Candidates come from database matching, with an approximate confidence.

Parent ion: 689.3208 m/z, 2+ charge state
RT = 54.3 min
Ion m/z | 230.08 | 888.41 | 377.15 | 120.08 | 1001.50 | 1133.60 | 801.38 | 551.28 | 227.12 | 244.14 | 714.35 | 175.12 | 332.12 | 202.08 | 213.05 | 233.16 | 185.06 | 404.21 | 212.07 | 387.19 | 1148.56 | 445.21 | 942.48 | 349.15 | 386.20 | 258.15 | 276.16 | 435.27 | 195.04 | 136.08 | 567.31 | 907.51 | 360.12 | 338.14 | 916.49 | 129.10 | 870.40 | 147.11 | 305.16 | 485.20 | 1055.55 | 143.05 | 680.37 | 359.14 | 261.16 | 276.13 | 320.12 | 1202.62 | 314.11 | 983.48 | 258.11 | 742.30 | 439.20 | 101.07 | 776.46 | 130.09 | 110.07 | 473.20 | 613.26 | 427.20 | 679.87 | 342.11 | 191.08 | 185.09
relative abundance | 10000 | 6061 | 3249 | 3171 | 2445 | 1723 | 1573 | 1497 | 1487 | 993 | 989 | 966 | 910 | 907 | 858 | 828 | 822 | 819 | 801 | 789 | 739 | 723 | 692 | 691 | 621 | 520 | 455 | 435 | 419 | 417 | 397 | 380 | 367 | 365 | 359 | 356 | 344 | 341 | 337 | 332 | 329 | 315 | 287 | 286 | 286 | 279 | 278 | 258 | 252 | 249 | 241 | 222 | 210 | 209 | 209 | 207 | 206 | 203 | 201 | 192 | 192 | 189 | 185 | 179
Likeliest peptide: DNFLSSYFQEK
Estimated probability: 0.99
Formula: C63H88N14O21 | Calculated monoisotopic mass: 1376.6248 Da | Precursor error: +1.6 ppm | Intensity explained: 74% | Cleavages seen: 8 of 10 | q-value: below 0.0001 | Protein match: Helix-turn-helix transcriptional regulator (GPY51_20120, A0A6L9JP11) | Residues: 96-106
Matched peaks: y1 = 147.11, y3 = 404.21, y4 = 551.28, y5 = 714.35, y6 = 801.38, y7 = 888.41, y8 = 1001.50, y9 = 1148.56, b2 = 230.08, b3 = 377.15, y1-H2O = 129.10, y1-NH3 = 130.09, y2-H2O = 258.15, y3-H2O = 386.20, y3-NH3 = 387.19, y7-H2O = 870.40, y8-H2O = 983.48, b2-H2O = 212.07, b2-NH3 = 213.05, b3-H2O = 359.14, b3-NH3 = 360.12, b4-NH3 = 473.20, a2 = 202.08, a3 = 349.15, internal FL-CO = 233.16, internal QE = 258.11, internal FL = 261.16, internal SSY-H2O = 320.12, internal SSY = 338.14, internal YFQ = 439.20, internal SSYF = 485.20, immonium Q = 101.07, immonium F = 120.08, immonium Y = 136.08
Apparently also in the isolation window: SRPEMLVELFR [z=2] - y1 = 175.12, b2 = 244.14, y3 = 435.27, y6 = 776.46, y7 = 907.51, b8 = 942.48, b9 = 1055.55, y9 = 1133.60, b10 = 1202.62

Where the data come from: Species of origin: Photorhabdus laumondii. Proteins were digested with trypsin. The spectra were recorded on Q Exactive.